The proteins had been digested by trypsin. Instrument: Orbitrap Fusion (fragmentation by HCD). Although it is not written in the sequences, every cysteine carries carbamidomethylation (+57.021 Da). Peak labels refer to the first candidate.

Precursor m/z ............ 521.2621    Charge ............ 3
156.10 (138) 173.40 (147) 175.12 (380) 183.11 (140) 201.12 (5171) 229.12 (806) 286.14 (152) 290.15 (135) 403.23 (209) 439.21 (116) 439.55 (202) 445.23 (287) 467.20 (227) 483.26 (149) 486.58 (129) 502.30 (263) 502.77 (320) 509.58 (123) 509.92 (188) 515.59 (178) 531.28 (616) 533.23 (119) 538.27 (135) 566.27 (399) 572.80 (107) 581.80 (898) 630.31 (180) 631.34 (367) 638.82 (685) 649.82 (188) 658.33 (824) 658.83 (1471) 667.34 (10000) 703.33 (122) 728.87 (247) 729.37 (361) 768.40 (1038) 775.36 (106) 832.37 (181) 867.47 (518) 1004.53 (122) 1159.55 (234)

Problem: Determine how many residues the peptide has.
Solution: A total of 14 residues.

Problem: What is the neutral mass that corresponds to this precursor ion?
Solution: 1560.764 Da = 3 × (m/z − 1.00728).

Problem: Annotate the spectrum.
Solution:
175.12: y1
290.15: y2
403.23: y3
502.30: y4
631.34: y5
768.40: y6
867.47: y7
1004.53: y8
502.77: y8²⁺
531.28: y9²⁺
581.80: y10²⁺
638.82: y11²⁺
667.34: y12²⁺
445.23: y12³⁺
229.12: b2
286.14: b3
1159.55: b11
572.80: y10-H2O²⁺
630.31: y11-NH3²⁺
658.33: y12-H2O²⁺
658.83: y12-NH3²⁺
201.12: a2
515.59: parent-NH3³⁺

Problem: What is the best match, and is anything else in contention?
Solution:
1. DIGNTGHVHEVLDR (firm, 99%)